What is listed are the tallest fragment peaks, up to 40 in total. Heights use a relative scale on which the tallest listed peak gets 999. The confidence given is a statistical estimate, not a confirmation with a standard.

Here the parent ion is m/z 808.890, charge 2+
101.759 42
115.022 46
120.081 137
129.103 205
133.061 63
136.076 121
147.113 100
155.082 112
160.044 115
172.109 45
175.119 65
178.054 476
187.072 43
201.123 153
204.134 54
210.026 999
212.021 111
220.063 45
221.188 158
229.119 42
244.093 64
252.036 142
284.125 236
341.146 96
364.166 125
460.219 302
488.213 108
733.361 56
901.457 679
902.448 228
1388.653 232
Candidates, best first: {"VEPGEGFPAGAQLC(+57.02)GK": "90%"}
PTMs: carbamidomethylation on C14 | Formula: C70H109N19O23S | Monoisotopic mass: 1615.7664 Da | Explained intensity: 48% | Cleavages seen: 6 of 15 | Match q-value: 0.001 | Measured neutral mass: 1615.765 Da | Order taken from the database: V1-E2, P3-F7, P8-A9, G10-L13
Annotated peaks:
101.759 42 none
115.022 46 none
120.081 137 imm. F
129.103 205 y1-H2O
133.061 63 none
136.076 121 none
147.113 100 y1
155.082 112 none
160.044 115 none
172.109 45 none
175.119 65 none
178.054 476 none
187.072 43 none
201.123 153 a2
204.134 54 y2
210.026 999 none
212.021 111 none
220.063 45 none
221.188 158 none
229.119 42 b2
244.093 64 internal-GEG
252.036 142 none
284.125 236 internal-EPG
341.146 96 internal-PGEG
364.166 125 y3
460.219 302 y4-NH3
488.213 108 internal-PGEGF
733.361 56 y7
901.457 679 y9
902.448 228 none
1388.653 232 y14

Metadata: Digestion was done with trypsin. Note that the instrument was Orbitrap Fusion. The peak lists were processed by MaxQuant, which moves fragments of known charge to their 1+ m/z.